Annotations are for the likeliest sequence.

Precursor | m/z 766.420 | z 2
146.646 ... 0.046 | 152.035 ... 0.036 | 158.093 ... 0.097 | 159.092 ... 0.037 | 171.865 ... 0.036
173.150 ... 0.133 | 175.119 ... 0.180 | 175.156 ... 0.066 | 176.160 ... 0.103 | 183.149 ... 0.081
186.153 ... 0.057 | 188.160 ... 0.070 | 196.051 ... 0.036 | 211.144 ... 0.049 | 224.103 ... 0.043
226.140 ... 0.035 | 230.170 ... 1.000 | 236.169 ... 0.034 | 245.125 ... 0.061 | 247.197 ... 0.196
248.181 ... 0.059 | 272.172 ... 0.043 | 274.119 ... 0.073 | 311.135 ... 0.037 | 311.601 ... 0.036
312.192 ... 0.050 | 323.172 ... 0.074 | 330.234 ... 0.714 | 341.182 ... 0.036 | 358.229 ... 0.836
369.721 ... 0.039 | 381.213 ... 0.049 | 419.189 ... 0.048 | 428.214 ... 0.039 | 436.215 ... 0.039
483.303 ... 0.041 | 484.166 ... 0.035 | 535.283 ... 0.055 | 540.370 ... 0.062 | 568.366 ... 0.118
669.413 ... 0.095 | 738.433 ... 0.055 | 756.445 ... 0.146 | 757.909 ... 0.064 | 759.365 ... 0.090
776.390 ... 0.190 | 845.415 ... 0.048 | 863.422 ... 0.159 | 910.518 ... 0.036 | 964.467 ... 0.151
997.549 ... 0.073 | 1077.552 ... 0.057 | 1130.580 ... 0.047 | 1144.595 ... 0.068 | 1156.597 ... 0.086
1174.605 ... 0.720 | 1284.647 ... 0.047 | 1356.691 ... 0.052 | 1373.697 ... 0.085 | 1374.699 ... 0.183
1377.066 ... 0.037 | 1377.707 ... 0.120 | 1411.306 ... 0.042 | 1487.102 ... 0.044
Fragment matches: 158.093 (y1-17) | 175.119 (y1) | 183.149 (int(PL-28)) | 211.144 (int(PL)) | 230.170 (tag ion) | 245.125 (y2-17) | 312.192 (int(PLT)) | 330.234 (a1) | 341.182 (int(PGSV)) | 358.229 (b1) | 419.189 (y4-17) | 428.214 (int(PGSVS)) | 436.215 (y4) | 535.283 (y5) | 540.370 (a3) | 568.366 (b3) | 669.413 (b4) | 738.433 (b5-18) | 756.445 (b5) | 757.909 (precursor-17^2) | 759.365 (y8-17) | 776.390 (y8) | 845.415 (y9-18) | 863.422 (y9) | 910.518 (b7) | 964.467 (y10) | 997.549 (b8) | 1077.552 (y11) | 1156.597 (y12-18) | 1174.605 (y12)
Proposed peptide: (tmt)-QPLTSPGSVSSSR
Probability correct: 99%
Formula: C61[13C]4H111N18[15N]O23; Cleavages seen: 9 of 12; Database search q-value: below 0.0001; Neutral mass: 1530.825 Da; Order not fixed by the main ion series: P6-G7

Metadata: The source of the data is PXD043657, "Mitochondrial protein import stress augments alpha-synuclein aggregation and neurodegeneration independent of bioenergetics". The sample originates from Mus musculus. Sample conditions: material: spinal cord, Triton X-100 insoluble fraction; extract: 0.5% Triton X-100 insoluble fraction. Protease used: trypsin. Instrument: Orbitrap Fusion Lumos.